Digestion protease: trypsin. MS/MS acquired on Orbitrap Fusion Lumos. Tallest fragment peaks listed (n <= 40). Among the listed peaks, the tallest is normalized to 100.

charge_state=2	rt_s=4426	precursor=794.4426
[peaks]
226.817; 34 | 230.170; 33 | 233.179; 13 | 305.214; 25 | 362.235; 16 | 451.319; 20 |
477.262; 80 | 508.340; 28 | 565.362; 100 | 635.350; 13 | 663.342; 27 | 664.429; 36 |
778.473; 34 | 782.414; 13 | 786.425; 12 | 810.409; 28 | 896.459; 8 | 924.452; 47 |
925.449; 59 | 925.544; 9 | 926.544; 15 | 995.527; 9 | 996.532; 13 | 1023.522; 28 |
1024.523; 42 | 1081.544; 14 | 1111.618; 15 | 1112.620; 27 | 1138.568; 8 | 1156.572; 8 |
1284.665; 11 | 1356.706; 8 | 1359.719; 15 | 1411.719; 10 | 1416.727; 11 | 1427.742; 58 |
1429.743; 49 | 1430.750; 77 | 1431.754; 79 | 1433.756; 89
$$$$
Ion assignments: 451.319: y1 +K[+304.2071], 508.340: y2 +G, 565.362: y3 +G, 664.429: y4 +V, 778.473: y5 +N, 925.544: y6 +F, 1111.618: y7 +W, 362.235: b1 +[+304.2071]-G, 477.262: b2 +D, 663.342: b3 +W, 810.409: b4 +F, 924.452: b5 +N, 1023.522: b6 +V, 635.350: a3, 782.414: a4, 896.459: a5, 995.527: a6, 305.214: tag ion
Best match: [+304.2071]-GDWFNVGGK[+304.2071]
Conf.: 99%
Other candidates: none close
Theoretical neutral mass: 1586.8702 Da
Error: +0.3 ppm
Explained intensity: 44%
Backbone bonds with an ion: 8 of 8
Observed mass: 1586.871 Da